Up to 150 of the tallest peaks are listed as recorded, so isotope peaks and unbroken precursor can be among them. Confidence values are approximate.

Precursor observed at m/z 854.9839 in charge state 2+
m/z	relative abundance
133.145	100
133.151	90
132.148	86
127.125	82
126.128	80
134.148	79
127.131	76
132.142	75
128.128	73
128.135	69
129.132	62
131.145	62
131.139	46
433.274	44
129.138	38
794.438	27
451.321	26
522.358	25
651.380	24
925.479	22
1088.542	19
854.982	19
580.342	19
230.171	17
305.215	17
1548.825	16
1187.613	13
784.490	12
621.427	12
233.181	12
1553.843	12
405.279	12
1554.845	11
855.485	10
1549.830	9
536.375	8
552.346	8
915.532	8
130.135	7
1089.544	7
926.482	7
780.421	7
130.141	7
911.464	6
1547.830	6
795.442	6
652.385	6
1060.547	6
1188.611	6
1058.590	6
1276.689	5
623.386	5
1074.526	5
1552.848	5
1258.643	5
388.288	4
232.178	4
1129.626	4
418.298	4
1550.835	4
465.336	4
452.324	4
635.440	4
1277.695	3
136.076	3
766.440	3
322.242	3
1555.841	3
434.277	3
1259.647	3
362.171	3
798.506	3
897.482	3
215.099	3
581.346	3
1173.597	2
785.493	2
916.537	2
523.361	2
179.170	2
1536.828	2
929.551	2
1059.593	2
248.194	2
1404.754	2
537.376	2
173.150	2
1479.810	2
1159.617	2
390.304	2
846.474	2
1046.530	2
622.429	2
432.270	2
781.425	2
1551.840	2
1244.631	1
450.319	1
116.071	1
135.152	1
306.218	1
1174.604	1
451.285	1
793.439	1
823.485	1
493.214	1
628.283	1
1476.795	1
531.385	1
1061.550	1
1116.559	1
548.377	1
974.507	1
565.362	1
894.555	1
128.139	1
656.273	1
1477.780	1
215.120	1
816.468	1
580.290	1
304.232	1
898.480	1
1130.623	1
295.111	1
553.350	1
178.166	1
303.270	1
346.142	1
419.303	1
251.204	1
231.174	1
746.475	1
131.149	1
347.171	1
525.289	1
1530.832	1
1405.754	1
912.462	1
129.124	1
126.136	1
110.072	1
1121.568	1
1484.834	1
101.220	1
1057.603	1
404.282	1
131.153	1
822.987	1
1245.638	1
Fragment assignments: 451.321 -> y1 | 522.358 -> y2 | 621.427 -> y3 | 784.490 -> y4 | 915.532 -> y5 | 1058.590 -> y6 | 1129.626 -> y7 | 1276.689 -> y8 | 433.274 -> b1 | 580.342 -> b2 | 651.380 -> b3 | 794.438 -> b4 | 925.479 -> b5 | 1088.542 -> b6 | 1187.613 -> b7 | 1258.643 -> b8 | 405.279 -> a1 | 552.346 -> a2 | 623.386 -> a3 | 766.440 -> a4 | 897.482 -> a5 | 1060.547 -> a6 | 1159.617 -> a7 | 846.474 -> precursor-NH3++ | 854.982 -> precursor++ | 295.111 -> internal MY | 346.142 -> internal AE(me)M | 362.171 -> internal FAE(me) | 493.214 -> internal FAE(me)M | 136.076 -> imm Y | 305.215 -> intact tag | 126.128 -> tag reporter | 126.136 -> tag reporter | 127.125 -> tag reporter | 127.131 -> tag reporter | 128.128 -> tag reporter | 128.135 -> tag reporter | 128.139 -> tag reporter | 129.132 -> tag reporter | 129.138 -> tag reporter | 130.135 -> tag reporter | 130.141 -> tag reporter | 131.139 -> tag reporter | 131.145 -> tag reporter | 131.149 -> tag reporter | 132.142 -> tag reporter | 132.148 -> tag reporter | 133.145 -> tag reporter | 133.151 -> tag reporter | 134.148 -> tag reporter | 135.152 -> tag reporter | 306.218 -> intact tag M+1 | 434.277 -> b1 M+1 | 452.324 -> y1 M+1 | 523.361 -> y2 M+1 | 553.350 -> a2 M+1 | 581.346 -> b2 M+1 | 622.429 -> y3 M+1 | 652.385 -> b3 M+1 | 785.493 -> y4 M+1 | 795.442 -> b4 M+1 | 855.485 -> precursor++ M+1 | 898.480 -> a5 M+1 | 916.537 -> y5 M+1 | 926.482 -> b5 M+1 | 1059.593 -> y6 M+1 | 1061.550 -> a6 M+1 | 1089.544 -> b6 M+1 | 1130.623 -> y7 M+1 | 1188.611 -> b7 M+1 | 1259.647 -> b8 M+1 | 1277.695 -> y8 M+1
Best match: (tmtpro)-QFAE(me)MYVAK(tmtpro)
Match probability: 90%
Modifications: a TMTpro tag on the N-terminus, methylation on E4 and a TMTpro tag on K9
Molecular formula: C67[13C]14H127N13[15N]4O20S
Precursor mass error: +1.0 ppm
Explained intensity: 87%
Backbone bonds with an ion: 8 of 8
Species: Homo sapiens
Measured neutral mass: 1707.953 Da
Stretches of unproven order: none

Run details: Sample from Homo sapiens. Sample conditions: material: cells; health: childhood B cell precursor acute lymphoblastic leukemia; extract: soluble protein after heat treatment; fraction: 56. Digestion: trypsin. MS/MS on Q Exactive HF, fragmentation by HCD.